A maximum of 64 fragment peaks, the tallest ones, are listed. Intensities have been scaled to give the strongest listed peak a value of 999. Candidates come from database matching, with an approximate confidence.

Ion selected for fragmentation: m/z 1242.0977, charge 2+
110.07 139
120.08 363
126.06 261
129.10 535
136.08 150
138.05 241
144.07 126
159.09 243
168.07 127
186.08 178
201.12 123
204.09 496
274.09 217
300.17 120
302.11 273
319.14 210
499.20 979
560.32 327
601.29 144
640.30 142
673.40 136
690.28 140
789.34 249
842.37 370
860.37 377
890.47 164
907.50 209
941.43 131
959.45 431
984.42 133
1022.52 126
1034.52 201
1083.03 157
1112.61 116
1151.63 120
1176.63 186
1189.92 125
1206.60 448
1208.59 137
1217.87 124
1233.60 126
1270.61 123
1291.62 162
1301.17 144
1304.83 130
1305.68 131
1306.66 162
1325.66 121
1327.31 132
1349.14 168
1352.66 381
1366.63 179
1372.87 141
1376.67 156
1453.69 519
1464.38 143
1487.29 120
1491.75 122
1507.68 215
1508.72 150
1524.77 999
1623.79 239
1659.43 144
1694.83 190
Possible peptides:
1. LGVTDDGMAVATGSWDSFLKIWN - 0.99
Error: -1.2 ppm | Residues whose order the peaks leave open: L1-D6, G7-M8, G13-S14, S17-F18, K20-I21, W22-N23
Assignments: {"319.14": "y2", "560.32": "y4", "673.40": "y5", "907.50": "y7", "1022.52": "y8", "1208.59": "y9", "1352.66": "y11", "1453.69": "y12", "1524.77": "y13", "1623.79": "y14", "1694.83": "y15", "601.29": "b6", "789.34": "b8", "860.37": "b9", "959.45": "b10", "1083.03": "b21(2+)", "302.11": "y2-NH3", "890.47": "y7-NH3", "1507.68": "y13-NH3", "640.30": "b7-H2O", "842.37": "b9-H2O", "941.43": "b10-H2O", "1233.60": "p-NH3(2+)", "201.12": "internal VT", "300.17": "internal IW", "120.08": "F immonium", "159.09": "W immonium"}

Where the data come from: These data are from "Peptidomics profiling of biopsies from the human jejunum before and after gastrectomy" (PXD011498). The sample originates from Homo sapiens. The sample: material: jejunum biopsy tissue; extract: peptides, guanidine HCl homogenate, acetonitrile precipitation, HLB solid phase extraction, reduced and alkylated. No enzymatic digestion preceded the measurement of these peptides. Mass spectrometer: Q Exactive.